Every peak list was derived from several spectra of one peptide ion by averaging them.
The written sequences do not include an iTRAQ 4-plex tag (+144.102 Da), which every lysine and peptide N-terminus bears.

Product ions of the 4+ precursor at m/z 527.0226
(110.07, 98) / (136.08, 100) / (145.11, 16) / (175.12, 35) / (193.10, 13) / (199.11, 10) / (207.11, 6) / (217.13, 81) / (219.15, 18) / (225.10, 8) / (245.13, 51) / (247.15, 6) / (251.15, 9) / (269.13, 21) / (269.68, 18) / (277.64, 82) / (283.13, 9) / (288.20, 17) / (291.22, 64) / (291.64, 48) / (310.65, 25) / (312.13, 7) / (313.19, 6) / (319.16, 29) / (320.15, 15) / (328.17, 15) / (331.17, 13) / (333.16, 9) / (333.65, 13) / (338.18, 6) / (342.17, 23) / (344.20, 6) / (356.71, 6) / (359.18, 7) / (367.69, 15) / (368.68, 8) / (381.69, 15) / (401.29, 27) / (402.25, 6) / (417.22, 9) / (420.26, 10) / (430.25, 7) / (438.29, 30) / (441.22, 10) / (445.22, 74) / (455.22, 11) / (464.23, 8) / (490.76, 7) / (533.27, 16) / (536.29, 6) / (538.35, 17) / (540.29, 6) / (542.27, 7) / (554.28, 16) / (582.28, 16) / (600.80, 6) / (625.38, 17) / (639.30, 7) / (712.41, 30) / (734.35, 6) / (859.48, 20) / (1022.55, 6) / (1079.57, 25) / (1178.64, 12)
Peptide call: GENHTPFVGYFSSHLLR
How sure: 99%
Other possibilities: none in contention
PTMs: only the fixed ones | Elemental formula: C94[13C]3H141N26[15N]O26 | Cleavages seen: 14 of 16
Identified fragments:
110.07	immonium H
136.08	immonium Y
145.11	intact tag
175.12	y1
199.11	TP internal
217.13	PF-CO internal
219.15	FV-CO internal
225.10	SH internal
245.13	PF internal
247.15	FV internal
251.15	HL internal
269.68	y4^2
283.13	b4-NH3^2
288.20	y2
291.64	b4^2
312.13	SSH internal
313.19	y5^2
331.17	b2
333.16	b5-H2O^2
333.65	b5-NH3^2
338.18	SHL internal
342.17	b5^2
344.20	PFV internal
356.71	y6^2
381.69	b6-H2O^2
401.29	y3
417.22	a3
430.25	y7^2
445.22	b3
455.22	b7-H2O^2
464.23	b7^2
533.27	b9-H2O^2
538.35	y4
540.29	y9^2
542.27	b9^2
554.28	a4
582.28	b4
625.38	y5
712.41	y6
859.48	y7
1022.55	y8
1079.57	y9
1178.64	y10

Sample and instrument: The sample was prepared from Plasmodium falciparum. The method of fragmentation was HCD.